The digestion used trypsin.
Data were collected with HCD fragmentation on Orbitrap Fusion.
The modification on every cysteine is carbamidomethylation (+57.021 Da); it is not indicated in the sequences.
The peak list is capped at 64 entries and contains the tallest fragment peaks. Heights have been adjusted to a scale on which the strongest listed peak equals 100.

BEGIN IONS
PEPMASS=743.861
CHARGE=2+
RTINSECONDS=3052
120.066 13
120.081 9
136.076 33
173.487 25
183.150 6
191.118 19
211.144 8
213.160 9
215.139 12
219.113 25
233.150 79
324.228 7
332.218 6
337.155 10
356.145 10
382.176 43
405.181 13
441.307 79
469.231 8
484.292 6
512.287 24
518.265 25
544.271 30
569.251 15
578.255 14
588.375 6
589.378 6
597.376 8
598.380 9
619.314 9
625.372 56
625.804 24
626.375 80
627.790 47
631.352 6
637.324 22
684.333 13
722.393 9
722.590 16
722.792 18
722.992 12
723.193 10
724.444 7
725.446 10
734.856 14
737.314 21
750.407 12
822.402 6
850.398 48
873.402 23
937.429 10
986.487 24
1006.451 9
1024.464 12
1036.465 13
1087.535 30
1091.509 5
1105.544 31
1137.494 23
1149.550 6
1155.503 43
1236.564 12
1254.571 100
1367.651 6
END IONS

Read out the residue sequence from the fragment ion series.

Precursor m/z = 743.861, charge = 2+, neutral mass = 1485.707 Da.

y-ion series, C-terminus onward, starting at 19.018 (water plus a proton):
y1 120.066: +101.048 = T
y2 233.150: +113.084 = L/I
y3 332.218: +99.068 = V
y(n) 637.324: +305.106 = a gap of unknown composition
y(n) 750.407: +113.083 = L/I
y(n) 1105.544: +355.137 = a gap of unknown composition
The last y ion falls 381.17 short of MH+, which corresponds to a gap of unknown composition

b series, N-terminal end first, starting from the mass of a proton (1.007):
b2 219.113: +218.106 = possibly A + F (order not shown)
b3 382.176: +163.063 = Y
b(n) 737.314: +355.138 = a gap of unknown composition
b(n) 850.398: +113.084 = L/I
b(n) 937.429: +87.031 = S
b(n) 1024.464: +87.035 = S
b(n) 1155.503: +131.039 = M
b(n) 1254.571: +99.068 = V
b(n) 1367.651: +113.080 = L/I
Delta mass, final b ion to full peptide (MH+ minus water): 101.05 = T

Reading, N- to C-terminus: <gap 218.106>Y<gap 355.138>LSSMVLT (unresolved stretches are given as masses). L stands for leucine or isoleucine, which have the same mass.

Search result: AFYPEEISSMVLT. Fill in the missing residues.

- AF: calculated 218.106, observed 218.106
- PEE: calculated 355.138, observed 355.138
The whole peptide comes to 1485.706 Da, against 1485.707 measured.

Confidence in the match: 99%
Labelled peaks: {"y1": 120.066, "imm(F)": 120.081, "imm(Y)": 136.076, "a2": 191.118, "int. VL": 213.160, "y2-H2O": 215.139, "b2": 219.113, "y2": 233.150, "y3": 332.218, "int. PEE": 356.145, "b3": 382.176, "int. SSMV": 405.181, "int. PEEI": 469.231, "y6-H2O": 619.314, "y6": 637.324, "precursor-H2O++": 734.856, "b6": 737.314, "y7": 750.407, "a7": 822.402, "b7": 850.398, "b8": 937.429, "b9-H2O": 1006.451, "b9": 1024.464, "y10-H2O": 1087.535, "y10": 1105.544, "b10-H2O": 1137.494, "b10": 1155.503, "b11-H2O": 1236.564, "b11": 1254.571, "b12": 1367.651}